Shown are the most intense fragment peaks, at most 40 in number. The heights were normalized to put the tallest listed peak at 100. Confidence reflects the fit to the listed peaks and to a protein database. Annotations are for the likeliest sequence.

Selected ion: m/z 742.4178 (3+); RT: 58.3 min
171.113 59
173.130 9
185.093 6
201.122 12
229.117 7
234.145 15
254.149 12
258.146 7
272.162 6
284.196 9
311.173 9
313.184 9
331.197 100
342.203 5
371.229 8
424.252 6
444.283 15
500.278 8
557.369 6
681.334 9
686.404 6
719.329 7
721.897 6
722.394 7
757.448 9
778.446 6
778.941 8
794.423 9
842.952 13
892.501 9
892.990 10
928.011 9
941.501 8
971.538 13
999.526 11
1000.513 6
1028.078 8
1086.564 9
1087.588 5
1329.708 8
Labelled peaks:
234.15 y2
331.20 y3
444.28 y4
557.37 y5
686.40 y6
757.45 y7
500.28 y9 2+
1086.56 y10
1329.71 y12
721.90 y13 2+
778.45 y14 2+
842.95 y15 2+
892.50 y16 2+
928.01 y17 2+
971.54 y18 2+
1028.08 y19 2+
171.11 b2
284.20 b3
371.23 b4
313.18 y3-H2O
424.25 b5-H2O
173.13 int LS-CO
185.09 int PS
201.12 int LS
229.12 int VE
254.15 int LSA-H2O
258.15 int SAV
272.16 int LSA
342.20 int VEL
722.39 y13 2+ isotope
778.94 y14 2+ isotope
Peptide: AVLSAVELLDKSNQAELLPSK
Confidence in the match: firm
Chemical formula: C98H169N25O33; Precursor mass error: +0.0 ppm; Share of listed intensity explained: 85%; Backbone bonds with an ion: 16 of 20; From protein: Inter alpha-trypsin inhibitor, heavy chain 4 (Itih4, F7EYF5); Order taken from the database: A1-V2, D10-K11, N13-Q14, S20-K21

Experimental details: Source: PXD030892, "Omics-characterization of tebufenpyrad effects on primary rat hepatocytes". The sample is from Rattus norvegicus. Sample details: treatment: vehicle (DMSO); dose: 0 µM (1% DMSO); time: 24 h. Protein digestion was performed with trypsin. What were the spectra measured on? Q Exactive.